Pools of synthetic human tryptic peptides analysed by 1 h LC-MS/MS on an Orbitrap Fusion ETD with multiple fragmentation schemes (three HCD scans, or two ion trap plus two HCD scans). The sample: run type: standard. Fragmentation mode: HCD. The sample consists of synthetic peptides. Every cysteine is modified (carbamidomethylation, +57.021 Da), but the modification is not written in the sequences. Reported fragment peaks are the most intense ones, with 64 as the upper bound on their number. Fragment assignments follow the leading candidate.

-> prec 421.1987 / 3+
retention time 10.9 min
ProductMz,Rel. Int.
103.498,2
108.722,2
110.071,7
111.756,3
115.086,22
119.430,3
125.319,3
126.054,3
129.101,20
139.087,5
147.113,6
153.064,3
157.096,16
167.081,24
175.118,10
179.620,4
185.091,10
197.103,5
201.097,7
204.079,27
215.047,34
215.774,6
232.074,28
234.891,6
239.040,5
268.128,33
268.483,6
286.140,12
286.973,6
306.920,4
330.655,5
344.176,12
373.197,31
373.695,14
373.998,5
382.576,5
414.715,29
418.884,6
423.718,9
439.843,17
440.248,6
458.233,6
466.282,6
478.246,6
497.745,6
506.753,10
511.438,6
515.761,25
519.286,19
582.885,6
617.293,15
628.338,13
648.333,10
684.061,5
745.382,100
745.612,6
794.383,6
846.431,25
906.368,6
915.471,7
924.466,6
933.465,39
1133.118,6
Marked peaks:
147.113	y1 +K
519.286	y4 +SRE
648.333	y5 +E
745.382	y6 +P
373.197	y6 2+
846.431	y7 +T
423.718	y7 2+
933.465	y8 +S
515.761	y9 2+ +P
344.176	y9 3+
232.074	b2 +AC
129.101	y1-H2O
414.715	y7-H2O 2+
458.233	y8-H2O 2+
506.753	y9-H2O 2+
204.079	a2
157.096	internal PS-CO
167.081	internal PS-H2O
185.091	internal PS
268.128	internal PST-H2O
286.140	internal PST
Putative IDs: {"ACPSTPESREK": "confident, 99%"}
Chemical formula: C50H84N16O20S | Theoretical neutral mass: 1260.5769 Da | Share of listed intensity explained: 62% | Observed mass: 1260.574 Da | Residues the ladder does not order: A1-C2, S8-E10